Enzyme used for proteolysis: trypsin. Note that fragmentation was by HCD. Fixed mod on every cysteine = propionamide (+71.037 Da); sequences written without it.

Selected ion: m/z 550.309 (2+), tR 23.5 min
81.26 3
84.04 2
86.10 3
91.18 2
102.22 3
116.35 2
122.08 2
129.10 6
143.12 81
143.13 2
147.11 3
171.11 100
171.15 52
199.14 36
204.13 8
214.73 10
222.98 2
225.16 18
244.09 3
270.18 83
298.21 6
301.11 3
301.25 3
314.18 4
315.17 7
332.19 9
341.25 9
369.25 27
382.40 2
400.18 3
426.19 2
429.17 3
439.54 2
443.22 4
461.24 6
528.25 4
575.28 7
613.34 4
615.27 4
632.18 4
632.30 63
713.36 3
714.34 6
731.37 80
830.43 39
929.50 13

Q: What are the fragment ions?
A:
  147.11 y_1 +K
  204.13 y_2 +G
  332.19 y_3 +Q
  461.24 y_4 +E
  575.28 y_5 +N
  632.30 y_6 +G
  731.37 y_7 +V
  830.43 y_8 +V
  929.50 y_9 +V
  171.11 b_2 +AV
  270.18 b_3 +V
  369.25 b_4 +V
  129.10 y_1-H2O
  314.18 y_3-H2O
  315.17 y_3-NH3
  443.22 y_4-H2O
  615.27 y_6-NH3
  713.36 y_7-H2O
  714.34 y_7-NH3
  143.12 a_2
  341.25 a_4
  171.15 VV-CO internal
  199.14 VV internal
  244.09 NE internal
  298.21 VVV internal
  301.11 GNE internal
  400.18 VGNE internal
  429.17 GNEQ internal
  84.04 Imm-E-H2O

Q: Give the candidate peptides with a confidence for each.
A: AVVVVGNEQGK (very strong, 99%)